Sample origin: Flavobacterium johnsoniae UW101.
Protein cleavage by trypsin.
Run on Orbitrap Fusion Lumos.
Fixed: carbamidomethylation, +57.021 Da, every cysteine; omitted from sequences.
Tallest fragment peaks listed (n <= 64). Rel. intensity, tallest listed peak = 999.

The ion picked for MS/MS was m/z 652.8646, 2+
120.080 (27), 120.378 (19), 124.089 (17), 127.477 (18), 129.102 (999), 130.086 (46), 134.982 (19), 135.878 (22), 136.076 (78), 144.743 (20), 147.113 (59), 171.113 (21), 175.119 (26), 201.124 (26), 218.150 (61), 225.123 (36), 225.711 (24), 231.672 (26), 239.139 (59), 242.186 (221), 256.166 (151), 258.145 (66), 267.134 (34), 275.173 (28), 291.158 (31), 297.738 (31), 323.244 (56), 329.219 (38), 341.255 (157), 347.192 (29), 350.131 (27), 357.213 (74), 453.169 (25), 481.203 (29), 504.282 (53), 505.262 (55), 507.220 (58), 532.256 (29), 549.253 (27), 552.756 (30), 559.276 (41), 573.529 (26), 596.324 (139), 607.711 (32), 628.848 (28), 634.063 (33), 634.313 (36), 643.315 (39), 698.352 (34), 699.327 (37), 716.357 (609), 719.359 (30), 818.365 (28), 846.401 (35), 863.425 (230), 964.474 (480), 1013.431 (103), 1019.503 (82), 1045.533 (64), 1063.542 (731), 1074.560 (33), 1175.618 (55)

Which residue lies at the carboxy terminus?
Lysine, symbol K.

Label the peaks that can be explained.
y1 147.113, y2 218.150, y3 347.192, y5 505.262, y7 716.357, y8 863.425, y9 964.474, y10 1063.542, y11^2+ 596.324, b2 242.186, b3 341.255, y1-H2O 129.102, y1-NH3 130.086, y2-NH3 201.124, y7-H2O 698.352, y7-NH3 699.327, y8-NH3 846.401, y10-H2O 1045.533, b3-H2O 323.244, KVT internal 329.219, imm(F) 120.080

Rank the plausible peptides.
- IKVTFPNGTEAK: 99%

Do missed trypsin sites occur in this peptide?
n = 1; after K2.